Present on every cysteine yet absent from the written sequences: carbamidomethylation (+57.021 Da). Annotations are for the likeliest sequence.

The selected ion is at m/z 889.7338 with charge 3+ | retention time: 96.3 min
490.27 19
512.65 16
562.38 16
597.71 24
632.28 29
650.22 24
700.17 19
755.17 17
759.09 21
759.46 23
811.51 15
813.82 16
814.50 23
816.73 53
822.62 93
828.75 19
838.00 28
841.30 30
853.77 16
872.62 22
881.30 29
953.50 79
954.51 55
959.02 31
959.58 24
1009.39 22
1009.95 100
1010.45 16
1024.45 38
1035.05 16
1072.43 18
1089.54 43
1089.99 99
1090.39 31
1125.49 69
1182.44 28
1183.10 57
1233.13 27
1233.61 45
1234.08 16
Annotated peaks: 953.50 = y8+, 1024.45 = y9+ +A, 562.38 = y10++ +V, 959.02 = y17++, 1009.95 = y18++ +T, 1089.99 = y19++ +C, 1125.49 = y20++ +A, 1182.44 = y21++ +D, 1233.13 = y22++ +T, 490.27 = b5+, 650.22 = b6+ +C, 632.28 = b6-H2O+, 822.62 = b15++ or y22+++, 954.51 = y8+ iso1
Likeliest peptide: AMTDACTDDFMTIAVAPHQVYGPR 0.90
Formula: C114H175N31O37S3; Calculated monoisotopic mass: 2666.1927 Da; Error: -4.9 ppm; Cleavages seen: 9 of 23; Protein match: 3-beta hydroxysteroid dehydrogenase/isomerase domain-containing protein (AB1Y20_007905, A0AB34IUT4); Position in protein: 179-202; Organism: Prymnesium parvum; Precursor neutral mass: 2666.180 Da; Residues whose order the peaks leave open: A1-M2, D8-A14, P17-R24

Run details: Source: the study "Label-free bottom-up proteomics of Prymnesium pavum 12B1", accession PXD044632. Source organism: Prymnesium parvum. Recorded for this sample: strain: 12B1; material: lyophilized cell pellet; extract: tryptic peptides (urea/SDS lysate). The protease here was trypsin. Precursors were fragmented using CID; instrument: Orbitrap Fusion. Fragment masses are of low resolution, good to about 0.5 m/z.